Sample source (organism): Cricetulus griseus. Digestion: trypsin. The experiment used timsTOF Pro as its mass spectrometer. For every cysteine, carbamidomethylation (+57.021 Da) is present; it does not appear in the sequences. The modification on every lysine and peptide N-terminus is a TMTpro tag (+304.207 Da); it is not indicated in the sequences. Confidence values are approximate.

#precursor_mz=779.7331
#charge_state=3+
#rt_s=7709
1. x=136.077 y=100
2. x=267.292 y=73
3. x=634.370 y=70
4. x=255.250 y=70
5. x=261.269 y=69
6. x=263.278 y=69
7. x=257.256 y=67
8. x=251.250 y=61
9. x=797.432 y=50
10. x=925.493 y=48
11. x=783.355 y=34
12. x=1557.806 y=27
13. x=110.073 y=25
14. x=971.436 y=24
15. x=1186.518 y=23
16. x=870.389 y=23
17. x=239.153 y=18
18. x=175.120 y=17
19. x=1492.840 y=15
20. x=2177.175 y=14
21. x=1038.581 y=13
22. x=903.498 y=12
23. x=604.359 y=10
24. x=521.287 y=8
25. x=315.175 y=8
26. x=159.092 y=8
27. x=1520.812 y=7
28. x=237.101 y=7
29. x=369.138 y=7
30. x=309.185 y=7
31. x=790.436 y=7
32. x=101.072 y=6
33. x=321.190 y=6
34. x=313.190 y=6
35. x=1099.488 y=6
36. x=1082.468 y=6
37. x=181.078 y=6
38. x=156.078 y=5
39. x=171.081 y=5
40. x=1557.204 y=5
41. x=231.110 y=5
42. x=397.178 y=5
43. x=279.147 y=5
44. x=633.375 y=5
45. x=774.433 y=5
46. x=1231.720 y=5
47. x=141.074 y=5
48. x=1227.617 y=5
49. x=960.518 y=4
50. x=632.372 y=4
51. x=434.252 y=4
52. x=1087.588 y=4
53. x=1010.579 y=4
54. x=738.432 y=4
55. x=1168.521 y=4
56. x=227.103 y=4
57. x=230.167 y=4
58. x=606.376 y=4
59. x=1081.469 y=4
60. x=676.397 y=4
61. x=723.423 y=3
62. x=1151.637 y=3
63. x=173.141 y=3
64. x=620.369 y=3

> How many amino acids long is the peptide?
Its length is 17 residues.

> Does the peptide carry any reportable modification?
The answer is no.

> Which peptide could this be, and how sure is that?
ESLYQLLSQTSPENMHR (99%)

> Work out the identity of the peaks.
136.077 [imm. Y], 634.370 [b3], 797.432 [b4], 925.493 [b5], 783.355 [y6], 110.073 [imm. H], 971.436 [y8], 1186.518 [y10], 870.389 [y7], 175.120 [y1], 1038.581 [b6], 521.287 [b2], 101.072 [imm. Q], 1099.488 [y9], 1082.468 [y9-NH3], 434.252 [b1], 1010.579 [a6], 1168.521 [y10-H2O], 227.103 [internal PE], 606.376 [a3], 1081.469 [y9-H2O]

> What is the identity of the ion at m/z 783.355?
For m/z 783.355, the assignment is y6: the last 6 residues (PENMHR), charge 1+.

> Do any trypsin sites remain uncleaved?
No.